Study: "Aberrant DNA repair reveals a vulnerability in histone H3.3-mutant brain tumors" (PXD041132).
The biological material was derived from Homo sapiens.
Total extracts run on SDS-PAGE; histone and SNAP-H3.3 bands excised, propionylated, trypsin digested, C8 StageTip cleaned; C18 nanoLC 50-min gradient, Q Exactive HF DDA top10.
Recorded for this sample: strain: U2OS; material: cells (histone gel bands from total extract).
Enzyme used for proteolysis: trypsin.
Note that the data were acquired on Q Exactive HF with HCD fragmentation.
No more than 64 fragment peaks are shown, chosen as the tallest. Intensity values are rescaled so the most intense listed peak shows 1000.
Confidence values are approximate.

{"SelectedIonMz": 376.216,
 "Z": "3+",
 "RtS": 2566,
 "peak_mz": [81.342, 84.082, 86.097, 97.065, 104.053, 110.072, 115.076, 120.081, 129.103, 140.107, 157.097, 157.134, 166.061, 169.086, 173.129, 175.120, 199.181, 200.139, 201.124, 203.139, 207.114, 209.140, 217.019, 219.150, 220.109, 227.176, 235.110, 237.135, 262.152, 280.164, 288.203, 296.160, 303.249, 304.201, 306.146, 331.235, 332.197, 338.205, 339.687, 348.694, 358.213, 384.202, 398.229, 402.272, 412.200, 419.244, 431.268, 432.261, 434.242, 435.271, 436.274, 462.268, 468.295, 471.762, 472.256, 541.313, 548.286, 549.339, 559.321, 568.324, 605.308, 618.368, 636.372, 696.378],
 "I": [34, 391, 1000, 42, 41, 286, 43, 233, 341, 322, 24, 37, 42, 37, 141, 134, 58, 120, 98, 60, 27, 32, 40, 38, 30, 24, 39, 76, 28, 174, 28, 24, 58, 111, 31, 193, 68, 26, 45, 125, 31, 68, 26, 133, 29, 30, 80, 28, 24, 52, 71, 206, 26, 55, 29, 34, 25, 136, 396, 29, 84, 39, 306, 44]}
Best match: K(+56.03)FVHPSLSR
Assignment confidence: probable
Modified residues: propionylation on K1; Elemental formula: C52H83N15O13; Explained intensity: 53%; Bond coverage: 7 of 8; Protein match: Receptor expression-enhancing protein 4 (REEP4, Q9H6H4); Protein's organism: Homo sapiens; Observed mass: 1125.626 Da; Order not shown by the fragments: S6-L7
Peak annotations: immonium L/I 86.097, immonium H 110.072, immonium F 120.081, a1 157.134, internal SL-CO 173.129, y1 175.120, internal SL 201.124, internal VH-CO 209.140, internal VH 237.135, y2 262.152, y5^2 280.164, a2 304.201, b2 332.197, y6-H2O^2 339.687, y6^2 348.694, y3-NH3 358.213, internal FVH 384.202, y7^2 398.229, b3 431.268, y4 462.268, y8^2 471.762, y5-H2O 541.313, y5 559.321, b4 568.324, y6 696.378